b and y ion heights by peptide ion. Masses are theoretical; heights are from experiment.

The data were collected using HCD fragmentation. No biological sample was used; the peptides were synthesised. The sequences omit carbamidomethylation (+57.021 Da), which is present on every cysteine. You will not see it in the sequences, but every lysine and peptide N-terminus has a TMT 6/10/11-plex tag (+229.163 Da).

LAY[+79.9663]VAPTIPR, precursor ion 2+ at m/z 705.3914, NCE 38
```text
    175.119 26 (y1)
    272.172 100 (y2)
    343.254 54 (b1)
    385.256 21 (y3)
    414.291 26 (b2)
    486.303 3 (y4)
    583.356 33 (y5)
    654.393 14 (y6)
    657.321 26 (b3)
    753.462 9 (y7)
    756.389 29 (b4)
    827.427 53 (b5)
    924.479 1 (b6)
    996.491 6 (y8)
    1025.527 6 (b7)
    1067.529 18 (y9)
    1138.611 2 (b8)
```

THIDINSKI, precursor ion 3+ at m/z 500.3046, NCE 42
```text
    132.102 1 (y1)
    234.642 16 (b2²⁺)
    291.184 5 (b3²⁺)
    331.218 24 (b1)
    348.698 100 (b4²⁺)
    405.240 1 (b5²⁺)
    462.261 1 (b6²⁺)
    468.277 91 (b2)
    489.360 13 (y2)
    576.392 21 (y3)
    581.361 5 (b3)
    690.435 21 (y4)
    696.388 24 (b4)
    803.519 4 (y5)
    918.546 3 (y6)
```

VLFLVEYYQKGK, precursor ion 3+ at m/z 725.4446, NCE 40
```text
    329.239 100 (b1)
    376.276 17 (y1)
    395.781 8 (y3²⁺)
    433.297 51 (y2)
    442.323 76 (b2)
    459.810 10 (y4²⁺)
    541.342 16 (y5²⁺)
    589.391 81 (b3)
    622.874 23 (y6²⁺)
    687.395 15 (y7²⁺)
    702.475 71 (b4)
    736.929 16 (y8²⁺)
    790.555 22 (y3)
    793.471 15 (y9²⁺)
    801.544 38 (b5)
    867.006 16 (y10²⁺)
    871.518 5 (b10²⁺)
    900.029 2 (b11²⁺)
    918.614 17 (y4)
    923.548 18 (y11²⁺)
    930.586 47 (b6)
    1081.677 21 (y5)
    1093.650 15 (b7)
    1244.740 16 (y6)
    1256.713 5 (b8)
    1373.783 18 (y7)
    1384.771 4 (b9)
    1472.851 10 (y8)
    1585.935 5 (y9)
    1733.004 1 (y10)
```

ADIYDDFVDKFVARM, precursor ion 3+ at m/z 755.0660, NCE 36
```text
    301.207 15 (b1)
    306.159 5 (y2)
    377.197 10 (y3)
    416.234 75 (b2)
    476.265 5 (y4)
    490.799 100 (y6²⁺)
    529.318 30 (b3)
    548.313 10 (y7²⁺)
    597.847 10 (y8²⁺)
    623.333 10 (y5)
    671.381 85 (y9²⁺)
    692.382 15 (b4)
    728.895 50 (y10²⁺)
    786.408 10 (y11²⁺)
    807.409 40 (b5)
    820.932 20 (b10²⁺)
    867.940 10 (y12²⁺)
    894.466 10 (b11²⁺)
    922.436 75 (b6)
    924.482 30 (y13²⁺)
    944.001 10 (b12²⁺)
    979.519 5 (b13²⁺)
    980.591 10 (y6)
    981.995 10 (y14²⁺)
    1069.504 15 (b7)
    1095.618 5 (y7)
    1168.572 5 (b8)
    1283.599 20 (b9)
```

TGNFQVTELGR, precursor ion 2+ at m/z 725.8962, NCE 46
```text
    175.119 60 (y1)
    232.140 17 (y2)
    331.218 22 (b1)
    345.224 33 (y3)
    388.239 24 (b2)
    502.282 100 (b3)
    575.315 10 (y5)
    649.351 37 (b4)
    674.383 5 (y6)
    777.409 48 (b5)
    802.442 3 (y7)
    876.478 8 (b6)
    949.510 3 (y8)
    977.525 3 (b7)
    1106.568 1 (b8)
    1120.575 3 (y10)
    1276.673 2 (b10)
```

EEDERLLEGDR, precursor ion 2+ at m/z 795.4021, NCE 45
```text
    175.119 100 (y1)
    290.146 4 (y2)
    347.167 31 (y3)
    359.213 25 (b1)
    429.743 4 (y7²⁺)
    444.717 7 (b5²⁺)
    476.210 9 (y4)
    488.255 18 (b2)
    494.265 9 (y8²⁺)
    589.294 10 (y5)
    603.282 61 (b3)
    616.299 1 (y10²⁺)
    622.322 2 (b8²⁺)
    650.833 1 (b9²⁺)
    702.378 17 (y6)
    708.346 5 (b10²⁺)
    732.325 18 (b4)
    888.426 4 (b5)
    1415.685 3 (b10)
```